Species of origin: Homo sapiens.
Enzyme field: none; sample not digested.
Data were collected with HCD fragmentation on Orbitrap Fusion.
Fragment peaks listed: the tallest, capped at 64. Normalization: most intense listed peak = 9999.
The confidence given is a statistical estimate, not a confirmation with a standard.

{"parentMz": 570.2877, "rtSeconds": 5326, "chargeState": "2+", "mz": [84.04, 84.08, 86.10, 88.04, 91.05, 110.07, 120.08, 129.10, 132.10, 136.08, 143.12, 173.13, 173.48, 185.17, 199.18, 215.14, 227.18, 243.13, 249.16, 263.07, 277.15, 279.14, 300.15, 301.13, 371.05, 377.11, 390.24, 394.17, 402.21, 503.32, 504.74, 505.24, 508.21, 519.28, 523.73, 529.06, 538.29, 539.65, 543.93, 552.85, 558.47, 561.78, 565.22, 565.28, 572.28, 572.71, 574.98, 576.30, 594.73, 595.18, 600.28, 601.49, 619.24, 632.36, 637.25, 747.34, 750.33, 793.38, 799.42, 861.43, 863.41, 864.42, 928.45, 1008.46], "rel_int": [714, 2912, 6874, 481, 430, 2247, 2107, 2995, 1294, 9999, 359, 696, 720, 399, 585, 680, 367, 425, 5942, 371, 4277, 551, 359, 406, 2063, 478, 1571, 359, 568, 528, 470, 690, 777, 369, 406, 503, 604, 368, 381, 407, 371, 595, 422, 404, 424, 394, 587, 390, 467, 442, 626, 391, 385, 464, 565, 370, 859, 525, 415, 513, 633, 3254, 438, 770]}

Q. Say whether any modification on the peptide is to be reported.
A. Yes. Modification entry: oxidation on M8.

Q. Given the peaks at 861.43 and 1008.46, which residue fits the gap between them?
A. The gap comes to 147.03. The residue that fits is methionine (M) with oxidation, residue mass 147.04.

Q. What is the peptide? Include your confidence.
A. YLILENDM[Oxidation]L
Chance of being right: 99%
Also possible: n/a

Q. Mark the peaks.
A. y1 132.10; y2 279.14; y3 394.17; y4 508.21; y5 637.25; y6 750.33; y7 863.41; b2 277.15; b3 390.24; b4 503.32; b5 632.36; b7 861.43; b8 1008.46; y2-CH4SO 215.14; y5-H2O 619.24; y7-CH4SO 799.42; a2 249.16; precursor-CH4SO++ 538.29; precursor-NH3++ 561.78; int LI-CO 199.18; int LI 227.18; int LE 243.13; int DM[Oxidation] 263.07; int NDM[Oxidation] 377.11; immonium E-H2O 84.04; immonium L/I 86.10; immonium D 88.04; immonium Y 136.08
Probable second peptide in the scan: YLADLYHFV, 2+, precursor 570.79. Ions: y3 402.21; y4 565.28; b5 576.30; y6 793.38; y7 864.42